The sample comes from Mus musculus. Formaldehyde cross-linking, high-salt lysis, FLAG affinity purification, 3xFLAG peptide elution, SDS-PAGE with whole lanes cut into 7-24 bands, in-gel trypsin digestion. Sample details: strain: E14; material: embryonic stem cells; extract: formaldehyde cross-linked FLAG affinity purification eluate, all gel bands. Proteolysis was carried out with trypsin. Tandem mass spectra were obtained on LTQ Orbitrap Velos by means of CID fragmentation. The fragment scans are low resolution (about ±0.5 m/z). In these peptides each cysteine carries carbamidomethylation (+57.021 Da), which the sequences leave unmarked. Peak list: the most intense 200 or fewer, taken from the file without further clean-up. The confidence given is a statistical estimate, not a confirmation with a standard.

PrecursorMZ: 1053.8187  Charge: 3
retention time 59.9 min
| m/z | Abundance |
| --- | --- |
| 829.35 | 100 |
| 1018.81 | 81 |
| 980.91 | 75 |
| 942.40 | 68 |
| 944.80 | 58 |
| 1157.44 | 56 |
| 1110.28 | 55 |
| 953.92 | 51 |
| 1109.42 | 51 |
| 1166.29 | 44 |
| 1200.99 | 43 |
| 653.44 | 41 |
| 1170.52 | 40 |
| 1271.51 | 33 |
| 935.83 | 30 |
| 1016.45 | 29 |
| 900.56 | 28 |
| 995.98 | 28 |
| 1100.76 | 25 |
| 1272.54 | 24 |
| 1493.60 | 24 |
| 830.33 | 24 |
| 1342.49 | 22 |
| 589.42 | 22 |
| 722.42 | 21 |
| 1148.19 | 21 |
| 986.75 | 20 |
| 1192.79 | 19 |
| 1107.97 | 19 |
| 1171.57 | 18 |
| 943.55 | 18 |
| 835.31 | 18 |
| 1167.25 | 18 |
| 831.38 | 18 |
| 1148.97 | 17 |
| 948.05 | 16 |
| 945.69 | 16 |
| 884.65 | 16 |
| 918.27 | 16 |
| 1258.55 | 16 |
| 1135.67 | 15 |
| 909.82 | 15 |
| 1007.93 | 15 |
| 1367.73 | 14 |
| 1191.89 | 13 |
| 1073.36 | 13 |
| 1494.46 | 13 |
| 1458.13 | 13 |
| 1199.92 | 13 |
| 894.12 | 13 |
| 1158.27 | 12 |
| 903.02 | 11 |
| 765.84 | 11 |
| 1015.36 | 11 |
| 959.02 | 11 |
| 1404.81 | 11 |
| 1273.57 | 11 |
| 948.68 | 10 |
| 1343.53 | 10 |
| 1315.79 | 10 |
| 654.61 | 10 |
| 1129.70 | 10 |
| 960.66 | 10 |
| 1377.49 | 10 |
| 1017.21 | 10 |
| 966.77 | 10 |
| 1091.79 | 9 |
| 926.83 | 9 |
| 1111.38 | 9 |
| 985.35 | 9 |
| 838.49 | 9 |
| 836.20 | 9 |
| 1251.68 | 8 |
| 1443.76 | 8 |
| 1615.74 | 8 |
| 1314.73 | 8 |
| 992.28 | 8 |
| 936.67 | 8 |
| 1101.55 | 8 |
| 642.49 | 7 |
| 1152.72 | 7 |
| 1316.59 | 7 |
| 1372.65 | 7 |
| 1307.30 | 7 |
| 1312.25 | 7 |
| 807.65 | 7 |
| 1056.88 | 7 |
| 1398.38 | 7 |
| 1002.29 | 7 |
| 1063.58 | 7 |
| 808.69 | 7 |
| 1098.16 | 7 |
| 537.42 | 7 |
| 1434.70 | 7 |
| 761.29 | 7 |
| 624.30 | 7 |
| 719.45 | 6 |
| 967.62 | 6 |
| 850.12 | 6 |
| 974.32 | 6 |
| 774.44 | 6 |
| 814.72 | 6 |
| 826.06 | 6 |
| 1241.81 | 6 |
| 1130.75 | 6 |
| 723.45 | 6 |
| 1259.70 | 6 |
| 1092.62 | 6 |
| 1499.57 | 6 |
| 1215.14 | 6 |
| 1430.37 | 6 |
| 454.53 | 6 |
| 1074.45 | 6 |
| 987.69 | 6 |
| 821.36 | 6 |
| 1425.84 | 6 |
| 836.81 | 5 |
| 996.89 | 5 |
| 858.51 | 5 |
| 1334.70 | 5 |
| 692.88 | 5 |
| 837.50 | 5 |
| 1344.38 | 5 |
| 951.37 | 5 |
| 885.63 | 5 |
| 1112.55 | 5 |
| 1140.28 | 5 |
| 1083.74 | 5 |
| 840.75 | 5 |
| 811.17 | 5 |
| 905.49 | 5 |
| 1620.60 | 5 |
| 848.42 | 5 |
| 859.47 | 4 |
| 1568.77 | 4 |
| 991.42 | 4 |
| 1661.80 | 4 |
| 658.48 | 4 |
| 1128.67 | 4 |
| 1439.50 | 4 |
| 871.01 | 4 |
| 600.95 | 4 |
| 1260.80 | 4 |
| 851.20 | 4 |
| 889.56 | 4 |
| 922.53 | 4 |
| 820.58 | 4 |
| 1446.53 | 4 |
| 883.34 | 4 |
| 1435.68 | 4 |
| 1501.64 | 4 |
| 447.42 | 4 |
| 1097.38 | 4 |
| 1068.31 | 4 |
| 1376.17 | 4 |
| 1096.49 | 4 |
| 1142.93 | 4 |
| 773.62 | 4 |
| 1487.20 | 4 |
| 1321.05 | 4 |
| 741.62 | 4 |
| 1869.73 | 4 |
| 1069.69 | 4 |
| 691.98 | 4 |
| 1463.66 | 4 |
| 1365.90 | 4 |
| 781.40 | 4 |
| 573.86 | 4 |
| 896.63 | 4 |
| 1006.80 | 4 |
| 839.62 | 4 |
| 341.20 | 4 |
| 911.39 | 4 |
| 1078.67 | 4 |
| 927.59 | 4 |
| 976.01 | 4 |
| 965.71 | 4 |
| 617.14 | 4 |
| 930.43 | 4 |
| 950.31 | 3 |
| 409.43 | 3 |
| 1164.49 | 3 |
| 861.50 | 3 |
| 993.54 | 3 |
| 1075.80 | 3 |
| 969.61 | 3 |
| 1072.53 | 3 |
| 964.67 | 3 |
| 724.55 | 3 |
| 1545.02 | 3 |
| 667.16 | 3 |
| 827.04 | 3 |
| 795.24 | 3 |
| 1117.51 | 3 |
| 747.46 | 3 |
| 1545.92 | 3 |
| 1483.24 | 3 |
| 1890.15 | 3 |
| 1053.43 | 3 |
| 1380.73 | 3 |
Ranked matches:
#1 SVDPSRPVQYEGGGADTTATDIICP[+15.9949]M[+15.9949]YAR 0.70
Precursor neutral mass: 3158.434 Da
Fragment annotation: 624.30: b6-H2O+, 722.42: y12++ or b7-NH3+, 829.35: y6+, 838.49: b8+, 839.62: b8+ M+1, 900.56: b18-H2O++, 909.82: b18++, 942.40: y7+, 943.55: y7+ M+1, 944.80: b19++, 951.37: y18++, 953.92: y26+++, 1109.42: b22++, 1166.29: b23++, 1170.52: y9+, 1171.57: y9+ M+1, 1258.55: b11+, 1271.51: y10+, 1272.54: y10+ M+1, 1342.49: y11+, 1343.53: y11+ M+1, 1372.65: b13+, 1443.76: y12+, 1458.13: b27++, 1487.20: y27++, 1493.60: b28++, 1615.74: b16+